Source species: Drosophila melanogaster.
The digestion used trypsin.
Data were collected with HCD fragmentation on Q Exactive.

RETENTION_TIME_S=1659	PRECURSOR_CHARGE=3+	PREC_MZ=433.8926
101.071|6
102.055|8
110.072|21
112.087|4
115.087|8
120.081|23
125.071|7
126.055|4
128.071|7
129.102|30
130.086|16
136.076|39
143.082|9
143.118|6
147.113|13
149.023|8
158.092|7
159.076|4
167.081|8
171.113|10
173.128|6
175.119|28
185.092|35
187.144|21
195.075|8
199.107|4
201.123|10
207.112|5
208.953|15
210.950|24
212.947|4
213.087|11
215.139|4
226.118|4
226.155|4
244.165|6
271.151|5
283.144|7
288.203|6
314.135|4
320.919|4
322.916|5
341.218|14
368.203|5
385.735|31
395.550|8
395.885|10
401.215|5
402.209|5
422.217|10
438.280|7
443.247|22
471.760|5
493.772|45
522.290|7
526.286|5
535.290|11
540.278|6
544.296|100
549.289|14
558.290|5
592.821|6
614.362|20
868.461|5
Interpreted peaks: 175.119 y1 | 288.203 y2 | 614.362 y5 | 385.735 y6 2+ | 443.247 y7 2+ | 493.772 y8 2+ | 544.296 y9 2+ | 592.821 y10 2+ | 395.550 y10 3+ | 213.087 b2 | 314.135 b3 | 158.092 y1-NH3 | 868.461 y7-NH3 | 535.290 y9-H2O 2+ | 195.075 b2-H2O | 185.092 a2 | 171.113 internal PT-CO | 199.107 internal PT | 101.071 immonium Q | 112.087 immonium R-NH3 | 395.885 y10 3+ isotope
Leading candidate: DPTTDRPTQLR
Confidence: almost certain
Monoisotopic mass: 1298.6579 Da | Mass error: -1.5 ppm | Matched intensity: 48% | Cleavages seen: 8 of 10 | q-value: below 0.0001 | Protein match: Another transcription unit protein (Atu, Q94546) | Protein positions: 549-559 | Protein's organism: Drosophila melanogaster | Precursor neutral mass: 1298.656 Da